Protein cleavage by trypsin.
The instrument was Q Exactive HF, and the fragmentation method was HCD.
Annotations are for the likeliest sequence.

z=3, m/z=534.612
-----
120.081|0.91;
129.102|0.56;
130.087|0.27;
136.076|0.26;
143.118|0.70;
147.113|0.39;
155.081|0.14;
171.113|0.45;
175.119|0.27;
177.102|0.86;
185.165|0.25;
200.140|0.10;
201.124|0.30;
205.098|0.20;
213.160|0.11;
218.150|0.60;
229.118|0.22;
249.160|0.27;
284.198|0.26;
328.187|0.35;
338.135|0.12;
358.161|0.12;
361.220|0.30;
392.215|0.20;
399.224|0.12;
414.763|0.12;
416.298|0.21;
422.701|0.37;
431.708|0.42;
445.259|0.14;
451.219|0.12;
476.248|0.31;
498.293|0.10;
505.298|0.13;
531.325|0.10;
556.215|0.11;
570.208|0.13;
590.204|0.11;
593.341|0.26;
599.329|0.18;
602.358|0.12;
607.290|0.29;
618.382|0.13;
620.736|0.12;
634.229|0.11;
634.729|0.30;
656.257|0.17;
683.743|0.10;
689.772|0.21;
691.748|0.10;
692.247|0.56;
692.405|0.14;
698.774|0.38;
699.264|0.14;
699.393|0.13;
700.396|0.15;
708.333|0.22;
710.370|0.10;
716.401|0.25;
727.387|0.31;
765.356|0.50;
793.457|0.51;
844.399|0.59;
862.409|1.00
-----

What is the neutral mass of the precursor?
First m/z − 1.00728, then × 3: 1600.814 Da.

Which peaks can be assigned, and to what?
143.12 = a2, 171.11 = b2, 175.12 = y1, 284.20 = b3, 328.19 = int LVD, 358.16 = int DLE, 361.22 = y3, 422.70 = y8-H2O^2, 431.71 = y8^2, 476.25 = y4, 498.29 = b5, 607.29 = y5, 708.33 = y6, 765.36 = y7, 844.40 = y8-H2O, 862.41 = y8

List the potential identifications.
AVLVDLEPGTMDSVR (almost certain, 99%)

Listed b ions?
b2, b3 and b5.

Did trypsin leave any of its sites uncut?
There are none.

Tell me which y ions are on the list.
y1, y3, y4, y5, y6, y7 and y8.

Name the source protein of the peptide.
Tubulin beta-4A chain (TUBB4A, P04350), residues 63 to 77 (other genes whose proteins hold it: 2).